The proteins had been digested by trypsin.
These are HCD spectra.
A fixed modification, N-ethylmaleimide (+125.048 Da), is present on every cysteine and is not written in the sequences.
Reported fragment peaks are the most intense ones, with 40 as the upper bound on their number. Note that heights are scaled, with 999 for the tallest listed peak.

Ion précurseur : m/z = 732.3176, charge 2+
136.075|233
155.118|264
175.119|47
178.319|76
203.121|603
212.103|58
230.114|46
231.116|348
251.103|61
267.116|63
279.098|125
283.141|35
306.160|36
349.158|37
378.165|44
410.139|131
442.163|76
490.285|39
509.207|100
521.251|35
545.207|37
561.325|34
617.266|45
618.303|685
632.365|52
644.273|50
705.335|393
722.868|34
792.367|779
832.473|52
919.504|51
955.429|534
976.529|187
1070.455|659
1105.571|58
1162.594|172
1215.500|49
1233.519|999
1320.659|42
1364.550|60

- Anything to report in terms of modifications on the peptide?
  Nope.

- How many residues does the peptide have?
  The peptide has 13 residues.

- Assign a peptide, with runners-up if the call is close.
  VMYDYSSPGSAMR
P(correct): 0.99

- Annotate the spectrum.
  1233.52 y11, 792.37 y8, 618.30 y6, 1070.46 y10, 203.12 a2, 955.43 y9, 705.34 y7, 231.12 b2, 136.08 immonium Y, 410.14 int. MYD, 279.10 int. YD, 509.21 b4, 442.16 int. YDY, 251.10 int. YS, 1364.55 y12, 1215.50 y11-H2O, 175.12 y1, 617.27 y11 2+, 306.16 y2, 521.25 y5

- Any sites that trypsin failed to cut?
  None were missed.